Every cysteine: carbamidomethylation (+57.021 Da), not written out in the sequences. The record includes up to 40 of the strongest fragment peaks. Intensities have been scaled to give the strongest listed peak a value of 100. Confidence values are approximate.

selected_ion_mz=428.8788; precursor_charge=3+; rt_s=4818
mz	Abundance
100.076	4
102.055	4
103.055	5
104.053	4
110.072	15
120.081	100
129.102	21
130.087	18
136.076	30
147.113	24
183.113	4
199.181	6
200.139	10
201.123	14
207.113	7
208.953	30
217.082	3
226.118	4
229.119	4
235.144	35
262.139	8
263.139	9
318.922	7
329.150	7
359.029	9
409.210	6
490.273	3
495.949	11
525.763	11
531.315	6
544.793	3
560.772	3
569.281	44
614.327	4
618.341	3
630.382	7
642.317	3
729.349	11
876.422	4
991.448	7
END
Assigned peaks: 147.113: y1 +K, 262.139: y2 +D, 409.210: y3 +F, 525.763: y8++, 569.281: y9++ +S, 876.422: b7, 129.102: y1-H2O, 130.087: y1-NH3, 560.772: y9-NH3++, 207.113: a2, 217.082: int SE, 102.055: imm(E), 120.081: imm(F)
Proposed peptide: FSERLQDFDK
Estimated confidence: 99%
Alternatives: none found
Calculated mass: 1283.6146 Da
Precursor error: -0.0 ppm
Matched intensity: 50%

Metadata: The sample was taken from Homo sapiens. Sample details: method: Q Exactive, LC-MS/MS. Peptides were generated by digestion with trypsin. The data were collected using HCD fragmentation.